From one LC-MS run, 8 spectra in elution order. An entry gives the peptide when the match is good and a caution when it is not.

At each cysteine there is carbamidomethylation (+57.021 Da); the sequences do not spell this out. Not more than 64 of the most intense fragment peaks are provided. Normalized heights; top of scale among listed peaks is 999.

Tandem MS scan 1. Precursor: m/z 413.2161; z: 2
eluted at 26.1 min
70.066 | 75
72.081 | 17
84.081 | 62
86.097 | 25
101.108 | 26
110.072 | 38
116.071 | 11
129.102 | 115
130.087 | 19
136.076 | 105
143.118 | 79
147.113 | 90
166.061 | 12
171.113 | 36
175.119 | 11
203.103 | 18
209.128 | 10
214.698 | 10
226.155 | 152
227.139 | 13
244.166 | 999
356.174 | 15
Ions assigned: nothing assigned
Assignment: no confident match

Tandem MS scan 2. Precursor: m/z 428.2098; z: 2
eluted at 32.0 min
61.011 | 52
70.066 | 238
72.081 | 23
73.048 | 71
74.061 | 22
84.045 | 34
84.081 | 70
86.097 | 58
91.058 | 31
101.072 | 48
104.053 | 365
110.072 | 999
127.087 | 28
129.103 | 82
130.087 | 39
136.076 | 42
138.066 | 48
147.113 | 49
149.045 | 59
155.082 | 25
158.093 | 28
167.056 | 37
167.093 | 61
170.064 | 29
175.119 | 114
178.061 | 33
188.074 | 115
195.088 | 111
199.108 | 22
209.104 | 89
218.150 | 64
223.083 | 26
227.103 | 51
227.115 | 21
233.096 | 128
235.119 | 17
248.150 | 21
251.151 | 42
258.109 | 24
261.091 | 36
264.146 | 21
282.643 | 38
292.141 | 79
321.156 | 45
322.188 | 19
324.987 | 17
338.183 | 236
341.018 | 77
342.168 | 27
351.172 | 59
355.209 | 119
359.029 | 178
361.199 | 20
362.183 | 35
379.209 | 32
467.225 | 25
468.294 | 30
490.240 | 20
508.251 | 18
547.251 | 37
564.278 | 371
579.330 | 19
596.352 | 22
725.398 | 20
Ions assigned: nothing assigned
Assignment: no confident match

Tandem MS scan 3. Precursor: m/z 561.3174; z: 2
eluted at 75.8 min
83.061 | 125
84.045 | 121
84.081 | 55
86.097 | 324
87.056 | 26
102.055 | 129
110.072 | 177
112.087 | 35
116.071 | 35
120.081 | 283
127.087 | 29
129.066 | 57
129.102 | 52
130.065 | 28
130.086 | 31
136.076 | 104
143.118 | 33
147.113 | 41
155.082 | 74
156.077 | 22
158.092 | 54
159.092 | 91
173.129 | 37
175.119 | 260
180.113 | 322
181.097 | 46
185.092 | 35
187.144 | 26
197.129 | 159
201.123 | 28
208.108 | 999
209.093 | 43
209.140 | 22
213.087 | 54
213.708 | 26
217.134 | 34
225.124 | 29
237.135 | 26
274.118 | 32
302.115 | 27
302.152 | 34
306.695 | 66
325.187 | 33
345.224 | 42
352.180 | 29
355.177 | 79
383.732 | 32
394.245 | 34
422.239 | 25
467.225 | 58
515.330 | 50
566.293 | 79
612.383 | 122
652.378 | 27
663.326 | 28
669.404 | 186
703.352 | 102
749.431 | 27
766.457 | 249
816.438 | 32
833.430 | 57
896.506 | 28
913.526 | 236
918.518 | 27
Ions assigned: nothing assigned
Assignment: unassigned

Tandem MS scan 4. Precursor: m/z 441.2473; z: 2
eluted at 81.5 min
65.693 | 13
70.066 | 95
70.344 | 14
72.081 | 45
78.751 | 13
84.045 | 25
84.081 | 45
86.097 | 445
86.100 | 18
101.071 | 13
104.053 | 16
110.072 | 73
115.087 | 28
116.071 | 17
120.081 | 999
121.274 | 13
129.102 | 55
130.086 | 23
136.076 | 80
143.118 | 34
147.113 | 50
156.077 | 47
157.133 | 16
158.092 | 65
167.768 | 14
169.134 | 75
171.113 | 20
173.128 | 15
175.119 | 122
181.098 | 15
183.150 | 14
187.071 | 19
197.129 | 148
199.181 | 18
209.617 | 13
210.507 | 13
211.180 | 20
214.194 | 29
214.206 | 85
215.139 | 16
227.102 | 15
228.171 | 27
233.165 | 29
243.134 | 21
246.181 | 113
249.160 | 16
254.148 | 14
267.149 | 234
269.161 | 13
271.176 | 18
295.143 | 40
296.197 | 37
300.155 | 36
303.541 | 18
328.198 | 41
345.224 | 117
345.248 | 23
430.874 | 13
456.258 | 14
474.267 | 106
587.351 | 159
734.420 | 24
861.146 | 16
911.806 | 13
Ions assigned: 84.05 is imm(E-18) | 86.10 is imm(L/I) | 120.08 is imm(F) | 143.12 is int(GL-28) | 158.09 is y1-17 | 171.11 is int(GL) | 175.12 is y1 | 187.07 is int(EG) | 215.14 is int(IE-28) | 243.13 is int(IE) | 267.15 is a2 | 271.18 is y2-17 | 295.14 is b2 | 300.16 is int(IEG) | 328.20 is y3-17 | 345.22 is y3 | 456.26 is y4-18 | 474.27 is y4 | 587.35 is y5 | 734.42 is y6
Assignment: FFIEGLR
Match probability: 0.85
Other possibilities: none

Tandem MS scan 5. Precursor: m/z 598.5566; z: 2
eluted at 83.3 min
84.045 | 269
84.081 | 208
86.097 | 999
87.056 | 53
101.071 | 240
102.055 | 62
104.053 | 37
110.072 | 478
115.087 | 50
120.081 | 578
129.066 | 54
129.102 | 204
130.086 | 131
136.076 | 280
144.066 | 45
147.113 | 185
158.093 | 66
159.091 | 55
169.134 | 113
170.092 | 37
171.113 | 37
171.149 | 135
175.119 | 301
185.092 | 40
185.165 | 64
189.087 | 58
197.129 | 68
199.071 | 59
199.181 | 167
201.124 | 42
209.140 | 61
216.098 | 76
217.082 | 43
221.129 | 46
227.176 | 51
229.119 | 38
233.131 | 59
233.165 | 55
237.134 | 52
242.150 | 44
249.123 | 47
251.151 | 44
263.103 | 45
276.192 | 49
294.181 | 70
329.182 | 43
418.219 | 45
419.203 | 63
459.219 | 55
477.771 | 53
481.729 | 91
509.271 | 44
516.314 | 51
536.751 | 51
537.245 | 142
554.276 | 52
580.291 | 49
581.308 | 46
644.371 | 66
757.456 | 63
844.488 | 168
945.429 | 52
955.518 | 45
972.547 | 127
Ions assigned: nothing assigned
Assignment: no peptide assigned

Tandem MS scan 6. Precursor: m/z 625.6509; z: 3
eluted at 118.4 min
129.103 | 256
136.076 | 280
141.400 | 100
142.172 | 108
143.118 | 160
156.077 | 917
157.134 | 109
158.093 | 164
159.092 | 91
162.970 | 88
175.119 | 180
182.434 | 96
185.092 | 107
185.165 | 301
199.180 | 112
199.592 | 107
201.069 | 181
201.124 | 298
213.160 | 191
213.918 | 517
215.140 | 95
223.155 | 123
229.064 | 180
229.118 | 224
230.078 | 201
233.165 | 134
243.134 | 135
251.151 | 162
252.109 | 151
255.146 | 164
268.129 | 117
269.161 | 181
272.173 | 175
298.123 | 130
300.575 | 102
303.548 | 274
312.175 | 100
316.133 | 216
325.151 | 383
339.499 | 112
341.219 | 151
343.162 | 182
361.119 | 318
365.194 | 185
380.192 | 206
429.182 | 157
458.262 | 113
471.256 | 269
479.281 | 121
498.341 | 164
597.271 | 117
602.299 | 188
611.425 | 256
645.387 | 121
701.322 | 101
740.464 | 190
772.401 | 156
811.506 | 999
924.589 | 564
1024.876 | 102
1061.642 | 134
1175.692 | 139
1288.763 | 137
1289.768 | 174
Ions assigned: nothing assigned
Assignment: no reliable match
Seems to contain ions of: MNDLIINHIAELILPR [z=3] - 175.12 is y1 | 272.17 is y2 | 361.12 is b3 | 498.34 is y4 | 611.43 is y5 | 740.46 is y6 | 811.51 is y7 | 924.59 is y8 | 1061.64 is y9 | 1175.69 is y10

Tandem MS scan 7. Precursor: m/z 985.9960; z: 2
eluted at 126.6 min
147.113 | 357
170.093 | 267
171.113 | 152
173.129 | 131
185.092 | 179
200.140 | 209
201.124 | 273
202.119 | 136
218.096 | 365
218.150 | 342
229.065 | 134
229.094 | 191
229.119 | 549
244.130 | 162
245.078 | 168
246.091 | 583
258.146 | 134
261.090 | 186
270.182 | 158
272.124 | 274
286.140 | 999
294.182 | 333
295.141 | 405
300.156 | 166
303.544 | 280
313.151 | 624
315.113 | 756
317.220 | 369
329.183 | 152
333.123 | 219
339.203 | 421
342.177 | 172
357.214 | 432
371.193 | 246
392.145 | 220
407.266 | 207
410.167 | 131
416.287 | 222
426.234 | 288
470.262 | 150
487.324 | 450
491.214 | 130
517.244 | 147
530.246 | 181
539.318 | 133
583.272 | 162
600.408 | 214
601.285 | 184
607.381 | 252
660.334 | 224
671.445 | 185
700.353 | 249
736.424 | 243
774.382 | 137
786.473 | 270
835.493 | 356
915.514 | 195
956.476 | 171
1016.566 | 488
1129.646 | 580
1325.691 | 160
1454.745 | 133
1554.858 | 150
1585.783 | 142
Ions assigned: nothing assigned
Assignment: unknown

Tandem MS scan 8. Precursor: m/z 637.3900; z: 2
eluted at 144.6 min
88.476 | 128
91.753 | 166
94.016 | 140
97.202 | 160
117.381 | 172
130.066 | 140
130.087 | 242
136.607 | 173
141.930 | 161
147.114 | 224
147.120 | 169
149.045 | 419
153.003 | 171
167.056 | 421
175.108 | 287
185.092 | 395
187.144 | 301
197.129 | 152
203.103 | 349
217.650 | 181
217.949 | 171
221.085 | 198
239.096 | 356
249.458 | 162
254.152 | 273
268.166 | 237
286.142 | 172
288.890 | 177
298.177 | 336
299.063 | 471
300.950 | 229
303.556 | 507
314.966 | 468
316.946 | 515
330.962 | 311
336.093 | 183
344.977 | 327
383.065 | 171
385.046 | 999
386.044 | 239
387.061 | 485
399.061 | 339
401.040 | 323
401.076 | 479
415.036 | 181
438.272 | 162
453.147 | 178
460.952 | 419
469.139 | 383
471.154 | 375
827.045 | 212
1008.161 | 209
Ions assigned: nothing assigned
Assignment: no reliable match

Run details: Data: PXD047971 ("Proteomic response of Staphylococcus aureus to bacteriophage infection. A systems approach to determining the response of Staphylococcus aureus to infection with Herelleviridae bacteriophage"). Species sampled: Staphylococcus aureus. Sample details: strain: SA191REV (sequence type 239); material: cells; medium: LB. The protein sample was treated with trypsin for digestion. The data come from Q Exactive HF.